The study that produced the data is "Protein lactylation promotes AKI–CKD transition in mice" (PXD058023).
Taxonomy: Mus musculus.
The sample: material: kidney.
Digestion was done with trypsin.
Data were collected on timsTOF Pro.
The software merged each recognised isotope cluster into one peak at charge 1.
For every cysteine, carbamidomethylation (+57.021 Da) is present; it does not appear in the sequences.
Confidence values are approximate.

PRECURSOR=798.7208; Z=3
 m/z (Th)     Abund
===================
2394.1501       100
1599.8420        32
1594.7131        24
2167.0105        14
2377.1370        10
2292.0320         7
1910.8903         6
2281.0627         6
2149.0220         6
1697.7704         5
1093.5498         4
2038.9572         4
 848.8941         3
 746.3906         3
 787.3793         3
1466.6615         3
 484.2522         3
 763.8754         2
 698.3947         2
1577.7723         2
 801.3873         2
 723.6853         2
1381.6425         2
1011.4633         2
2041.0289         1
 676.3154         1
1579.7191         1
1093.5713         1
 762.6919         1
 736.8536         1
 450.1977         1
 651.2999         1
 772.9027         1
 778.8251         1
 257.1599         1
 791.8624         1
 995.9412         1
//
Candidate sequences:
1. LNQQK[hydroxyisobutyryl]TEEEDNPEHVEIQK (toss-up, 40%)
2. anything else (toss-up, 60%)
Ion assignments:
- y9, 1093.5713
- y12, 1466.6615
- y14²⁺, 848.8941
- y15, 1910.8903
- y16, 2038.9572
- y17, 2167.0105
- y18, 2281.0627
- b4, 484.2522
- b5, 698.3947
- b10²⁺, 651.2999
- y2-H2O, 257.1599
- y16-NH3²⁺, 1011.4633
- y17-H2O, 2149.0220
- parent, 2394.1501